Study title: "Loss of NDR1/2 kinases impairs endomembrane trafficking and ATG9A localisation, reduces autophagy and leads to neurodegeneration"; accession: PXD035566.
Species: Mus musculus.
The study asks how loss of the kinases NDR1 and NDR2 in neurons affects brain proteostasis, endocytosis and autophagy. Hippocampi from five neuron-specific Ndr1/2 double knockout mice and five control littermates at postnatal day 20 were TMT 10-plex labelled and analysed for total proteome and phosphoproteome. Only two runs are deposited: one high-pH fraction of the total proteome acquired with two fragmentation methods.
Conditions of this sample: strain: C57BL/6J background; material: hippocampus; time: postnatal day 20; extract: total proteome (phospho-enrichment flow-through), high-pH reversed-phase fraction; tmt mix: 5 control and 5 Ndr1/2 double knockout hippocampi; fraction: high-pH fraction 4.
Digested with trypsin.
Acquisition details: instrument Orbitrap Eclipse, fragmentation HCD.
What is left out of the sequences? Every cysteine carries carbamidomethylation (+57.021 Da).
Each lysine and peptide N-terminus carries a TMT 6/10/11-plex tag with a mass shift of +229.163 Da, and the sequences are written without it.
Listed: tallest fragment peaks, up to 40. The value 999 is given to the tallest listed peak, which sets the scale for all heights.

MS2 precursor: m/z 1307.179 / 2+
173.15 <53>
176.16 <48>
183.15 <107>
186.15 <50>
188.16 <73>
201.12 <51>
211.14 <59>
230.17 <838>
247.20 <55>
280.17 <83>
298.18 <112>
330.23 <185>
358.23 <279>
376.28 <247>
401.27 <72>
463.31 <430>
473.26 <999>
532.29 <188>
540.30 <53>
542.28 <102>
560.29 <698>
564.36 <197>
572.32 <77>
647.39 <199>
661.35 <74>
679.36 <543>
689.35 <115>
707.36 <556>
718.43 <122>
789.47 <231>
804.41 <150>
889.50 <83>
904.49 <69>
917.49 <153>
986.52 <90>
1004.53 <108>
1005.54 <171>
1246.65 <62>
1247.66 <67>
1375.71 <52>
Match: QDSFPISLEQAVTDAAM(ox)TSK
How sure: 99%
Runners-up: none close
Modified residues: oxidation on M17; Bonds covered: 11 of 19; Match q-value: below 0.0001; Protein match: Microtubule-associated protein 2 (Map2, P20357); Position in protein: 494-513; Protein's organism: Mus musculus; Measured neutral mass: 2612.343 Da; Stretches of unproven order: L8-E9, Q10-M17
Peak assignments: 376.28 [y1], 463.31 [y2], 564.36 [y3], 358.23 [b1], 473.26 [b2], 560.29 [b3], 707.36 [b4], 804.41 [b5], 917.49 [b6], 1004.53 [b7], 1246.65 [b9], 647.39 [y4-CH4SO], 718.43 [y5-CH4SO], 789.47 [y6-CH4SO], 904.49 [y7-CH4SO], 1005.54 [y8-CH4SO], 542.28 [b3-H2O], 689.35 [b4-H2O], 986.52 [b7-H2O], 330.23 [a1], 532.29 [a3], 679.36 [a4], 889.50 [a6], 183.15 [PI-CO internal], 201.12 [IS internal], 211.14 [PI internal], 280.17 [PIS-H2O internal], 298.18 [PIS internal], 540.30 [PISLE internal], 230.17 [intact tag], 1247.66 [b9 isotope]